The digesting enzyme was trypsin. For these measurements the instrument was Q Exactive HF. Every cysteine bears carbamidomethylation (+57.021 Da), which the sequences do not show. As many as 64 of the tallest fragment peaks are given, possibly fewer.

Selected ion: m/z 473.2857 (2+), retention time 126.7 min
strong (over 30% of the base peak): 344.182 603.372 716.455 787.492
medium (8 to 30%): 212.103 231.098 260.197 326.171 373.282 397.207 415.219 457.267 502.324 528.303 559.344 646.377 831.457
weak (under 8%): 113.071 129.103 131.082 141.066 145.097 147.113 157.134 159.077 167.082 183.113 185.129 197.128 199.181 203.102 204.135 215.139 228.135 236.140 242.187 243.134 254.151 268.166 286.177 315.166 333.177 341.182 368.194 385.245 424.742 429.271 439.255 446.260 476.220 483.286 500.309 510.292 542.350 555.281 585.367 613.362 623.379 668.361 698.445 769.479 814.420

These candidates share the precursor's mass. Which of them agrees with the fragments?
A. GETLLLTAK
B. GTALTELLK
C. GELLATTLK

B, sequence GTALTELLK.

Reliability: near certain
Marked peaks:
- 129.103: y1-H2O+
- 131.082: a2+
- 141.066: b2-H2O+
- 147.113: y1+
- 157.134: internal AL-CO
- 159.077: b2+
- 185.129: internal AL
- 197.128: internal LT-H2O
- 203.102: internal TE-CO
- 212.103: b3-H2O+
- 215.139: internal LT
- 231.098: internal TE
- 242.187: y2-H2O+
- 243.134: internal EL
- 260.197: y2+
- 268.166: internal TAL-H2O
- 286.177: internal TAL
- 326.171: internal LTE-H2O
- 344.182: internal LTE
- 373.282: y3+
- 385.245: y7-H2O++
- 415.219: internal ALTE
- 457.267: internal LTEL
- 502.324: y4+
- 555.281: b6-H2O+
- 585.367: y5-H2O+
- 603.372: y5+
- 668.361: b7-H2O+
- 698.445: y6-H2O+
- 716.455: y6+
- 769.479: y7-H2O+
- 787.492: y7+